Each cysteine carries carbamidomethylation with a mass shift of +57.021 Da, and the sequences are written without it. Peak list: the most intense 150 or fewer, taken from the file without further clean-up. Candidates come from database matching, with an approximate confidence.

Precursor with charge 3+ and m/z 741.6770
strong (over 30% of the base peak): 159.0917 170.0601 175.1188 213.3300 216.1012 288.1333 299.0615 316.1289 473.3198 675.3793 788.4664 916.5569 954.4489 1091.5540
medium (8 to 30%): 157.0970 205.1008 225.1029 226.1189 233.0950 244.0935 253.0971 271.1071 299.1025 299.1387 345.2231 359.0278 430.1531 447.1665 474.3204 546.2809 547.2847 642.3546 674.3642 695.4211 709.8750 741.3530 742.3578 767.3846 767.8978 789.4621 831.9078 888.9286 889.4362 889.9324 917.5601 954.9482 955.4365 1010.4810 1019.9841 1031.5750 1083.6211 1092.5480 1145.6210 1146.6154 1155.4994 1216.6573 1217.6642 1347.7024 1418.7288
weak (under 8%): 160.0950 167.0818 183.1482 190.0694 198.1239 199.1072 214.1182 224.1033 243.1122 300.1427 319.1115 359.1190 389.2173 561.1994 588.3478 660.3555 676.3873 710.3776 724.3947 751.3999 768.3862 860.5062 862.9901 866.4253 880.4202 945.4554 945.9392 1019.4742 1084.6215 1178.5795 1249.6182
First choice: WEMNEDAMANDKLSDGIRK, high
Mods: none | Monoisotopic mass: 2222.0096 Da | Error: -0.2 ppm | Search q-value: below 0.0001 | From protein: Transaldolase (DPMN_053772, A0A9D4HP54) | Organism: Dreissena polymorpha | Neutral mass: 2222.009 Da | Residues the ladder does not order: W1-E2, G16-K19
Marked peaks:
ion	m/z
y4	473.3198
y5	588.3478
y6	675.3793
y7	788.4664
y8	916.5569
y9	1031.5750
y10	1145.6210
y11	1216.6573
y12	1347.7024
y12^2	674.3642
y13	1418.7288
y13^2	709.8750
y14^2	767.3846
y15^2	831.9078
y16^2	888.9286
y17^2	954.4489
b2	316.1289
b3	447.1665
y16-NH3^2	880.4202
y17-H2O^2	945.4554
y17-NH3^2	945.9392
a2	288.1333
internal-NE	244.0935
internal-NED	359.1190
internal-NEDA	430.1531
immonium W	159.0917
immonium W M+1	160.0950
y4 M+1	474.3204
y6 M+1	676.3873
y13^2 M+1	710.3776
y16^2 M+1	889.4362
y16^2 M+2	889.9324
y8 M+1	917.5601
y17^2 M+1	954.9482
y10 M+1	1146.6154
y11 M+1	1217.6642

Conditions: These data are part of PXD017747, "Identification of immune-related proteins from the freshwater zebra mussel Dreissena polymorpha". This sample is of Dreissena polymorpha origin. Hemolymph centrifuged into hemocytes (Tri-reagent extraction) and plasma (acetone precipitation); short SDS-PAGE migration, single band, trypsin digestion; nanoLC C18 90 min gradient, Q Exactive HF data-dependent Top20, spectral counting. Protein digestion was performed with trypsin. Mass spectrometer: Q Exactive HF.